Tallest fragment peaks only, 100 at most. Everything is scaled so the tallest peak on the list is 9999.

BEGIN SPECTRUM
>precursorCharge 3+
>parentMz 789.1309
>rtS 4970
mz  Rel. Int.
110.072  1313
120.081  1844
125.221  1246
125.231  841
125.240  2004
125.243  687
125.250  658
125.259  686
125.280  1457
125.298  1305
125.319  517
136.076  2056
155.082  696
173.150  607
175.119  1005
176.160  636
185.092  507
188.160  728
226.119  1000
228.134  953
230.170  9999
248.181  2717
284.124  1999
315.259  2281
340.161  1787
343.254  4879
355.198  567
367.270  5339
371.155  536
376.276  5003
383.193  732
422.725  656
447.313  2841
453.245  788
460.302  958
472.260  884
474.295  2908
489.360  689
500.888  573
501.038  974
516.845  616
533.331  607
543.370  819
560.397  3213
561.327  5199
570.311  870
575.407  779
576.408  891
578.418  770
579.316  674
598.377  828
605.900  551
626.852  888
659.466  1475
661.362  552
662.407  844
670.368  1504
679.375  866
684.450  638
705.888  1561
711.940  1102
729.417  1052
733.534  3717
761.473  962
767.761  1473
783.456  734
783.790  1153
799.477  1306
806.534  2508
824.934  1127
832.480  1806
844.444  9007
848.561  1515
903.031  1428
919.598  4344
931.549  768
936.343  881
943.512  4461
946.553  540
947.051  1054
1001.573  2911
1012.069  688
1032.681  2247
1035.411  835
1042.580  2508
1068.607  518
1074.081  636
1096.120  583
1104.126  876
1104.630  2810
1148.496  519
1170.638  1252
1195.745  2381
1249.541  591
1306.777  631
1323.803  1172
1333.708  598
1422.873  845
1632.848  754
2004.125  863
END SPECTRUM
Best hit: [TMT6plex]-LMSPADVVQYIADK[TMT6plex]K[TMT6plex], 0.99
Mods: a TMT 6/10/11-plex tag on the N-terminus, a TMT 6/10/11-plex tag on K14 and a TMT 6/10/11-plex tag on K15; Molecular formula: C99[13C]12H184N21[15N]3O29S; Theoretical neutral mass: 2364.3695 Da; Precursor error: +0.6 ppm; Share of listed intensity explained: 58%; Backbone bonds with an ion: 13 of 14; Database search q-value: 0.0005; Precursor neutral mass: 2364.371 Da; Order taken from the database: P4-A5
Matched peaks:
* 136.076 = imm(Y)
* 185.092 = SP internal
* 228.134 = VQ internal
* 230.170 = cleaved tag
* 284.124 = PAD internal
* 315.259 = a1
* 343.254 = b1
* 367.270 = y2²⁺
* 371.155 = SPAD internal
* 376.276 = y1
* 383.193 = PADV internal
* 460.302 = y4²⁺
* 474.295 = b2
* 516.845 = y5²⁺
* 533.331 = a3
* 561.327 = b3
* 598.377 = y6²⁺
* 662.407 = y7²⁺
* 711.940 = y8²⁺
* 729.417 = b5
* 733.534 = y2
* 761.473 = y9²⁺
* 783.456 = precursor-NH3³⁺
* 783.790 = precursor-NH3³⁺ iso1
* 844.444 = b6
* 848.561 = y3
* 903.031 = y12²⁺
* 919.598 = y4
* 943.512 = b7
* 946.553 = y13²⁺
* 947.051 = y13²⁺ iso1
* 1012.069 = y14²⁺
* 1032.681 = y5
* 1042.580 = b8
* 1170.638 = b9
* 1195.745 = y6
* 1306.777 = y7-NH3
* 1323.803 = y7
* 1333.708 = b10
* 1422.873 = y8
* 1632.848 = b13

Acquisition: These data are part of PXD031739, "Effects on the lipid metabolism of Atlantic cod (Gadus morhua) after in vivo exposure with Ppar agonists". Sample origin: Gadus morhua. Conditions of this sample: material: liver. The sample was digested using trypsin. Fragmentation: HCD; instrument: Q Exactive.